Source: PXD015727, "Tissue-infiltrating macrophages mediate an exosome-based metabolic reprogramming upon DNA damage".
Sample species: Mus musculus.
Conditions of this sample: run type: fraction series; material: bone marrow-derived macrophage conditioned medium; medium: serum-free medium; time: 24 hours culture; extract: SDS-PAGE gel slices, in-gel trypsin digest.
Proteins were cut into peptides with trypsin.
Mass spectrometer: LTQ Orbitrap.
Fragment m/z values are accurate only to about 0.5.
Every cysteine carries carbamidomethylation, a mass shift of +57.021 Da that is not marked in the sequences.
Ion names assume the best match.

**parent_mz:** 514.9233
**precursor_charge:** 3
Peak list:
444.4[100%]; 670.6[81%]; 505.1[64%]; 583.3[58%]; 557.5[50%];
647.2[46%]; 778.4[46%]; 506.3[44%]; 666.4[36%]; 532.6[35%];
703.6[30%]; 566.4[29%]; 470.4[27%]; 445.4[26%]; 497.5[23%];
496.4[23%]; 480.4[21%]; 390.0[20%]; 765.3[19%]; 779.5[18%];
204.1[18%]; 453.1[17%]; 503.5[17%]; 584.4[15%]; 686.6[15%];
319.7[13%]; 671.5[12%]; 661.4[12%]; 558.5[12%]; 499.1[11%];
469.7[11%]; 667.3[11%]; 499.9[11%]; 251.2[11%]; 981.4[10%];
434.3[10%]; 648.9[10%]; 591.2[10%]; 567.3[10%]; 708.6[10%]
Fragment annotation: y2 at 204.1, y4 at 434.3, y7 at 778.4, y7 2+ at 390.0, y9 2+ at 532.6, y11 2+ at 647.2, y12 2+ at 703.6, b2 at 251.2, b5 at 666.4, b6 at 765.3, b8 at 981.4, b11 2+ at 670.6, b11-H2O 2+ at 661.4, b5 isotope at 667.3, y7 isotope at 779.5
Peptide call: HINDWVSEKTEGK, 99%
Mods: none
Monoisotopic mass: 1541.7474 Da
Mass error: +0.4 ppm
Explained intensity: 39%
Bond coverage: 8 of 12
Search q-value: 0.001
Protein's organism: Mus musculus
Measured neutral mass: 1541.748 Da
Residues the ladder does not order: N3-D4, S7-E8, T10-E11, G12-K13